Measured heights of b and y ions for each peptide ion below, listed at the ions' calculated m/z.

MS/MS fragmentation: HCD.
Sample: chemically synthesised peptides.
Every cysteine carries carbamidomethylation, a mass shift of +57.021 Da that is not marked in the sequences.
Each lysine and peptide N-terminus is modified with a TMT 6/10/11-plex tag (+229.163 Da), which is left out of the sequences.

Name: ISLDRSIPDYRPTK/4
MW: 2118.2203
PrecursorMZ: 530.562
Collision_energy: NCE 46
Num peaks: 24
287.6917 11 y3++
343.2543 15 b1+
365.7423 4 y4++
376.2757 31 y1+
407.7528 20 b5++
430.2863 21 b2+
447.2740 100 y5++
451.2689 13 b6++
477.3234 25 y2+
504.7874 3 y6++
507.8109 9 b7++
543.3704 12 b3+
553.3138 9 y7++
556.3373 6 b8++
574.3762 76 y3+
613.8508 46 b9++
653.3718 3 y9++
658.3973 28 b4+
695.3824 3 b10++
814.4984 2 b5+
893.5406 2 y5+
901.5305 1 b6+
1014.6145 2 b7+
1105.6204 1 y7+

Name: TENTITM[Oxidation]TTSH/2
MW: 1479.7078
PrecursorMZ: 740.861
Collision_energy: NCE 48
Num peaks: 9
156.0768 100 y1+
243.1088 27 y2+
331.2179 17 b1+
344.1565 7 y3+
460.2605 34 b2+
574.3034 59 b3+
675.3511 90 b4+
788.4351 23 b5+
889.4828 14 b6+

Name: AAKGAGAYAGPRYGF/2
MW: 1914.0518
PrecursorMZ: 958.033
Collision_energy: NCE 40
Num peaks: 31
166.0863 8 y1+
223.1077 7 y2+
301.2073 100 b1+
372.2444 57 b2+
386.1711 6 y3+
493.3134 77 b7++
542.2722 5 y4+
574.8450 65 b8++
610.3636 50 b9++
638.8743 56 b10++
696.3464 31 y6+
729.5023 38 b3+
765.4513 24 b12++
767.3835 28 y7+
772.4146 8 y13++
786.5238 20 b4+
807.9331 17 y14++
857.5609 17 b5+
875.4937 4 b14++
914.5824 27 b6+
930.4468 12 y8+
985.6195 38 b7+
1001.4839 8 y9+
1058.5054 16 y10+
1129.5425 16 y11+
1148.6829 34 b8+
1186.5640 48 y12+
1219.7200 25 b9+
1276.7413 15 b10+
1543.8219 8 y13+
1614.8590 15 y14+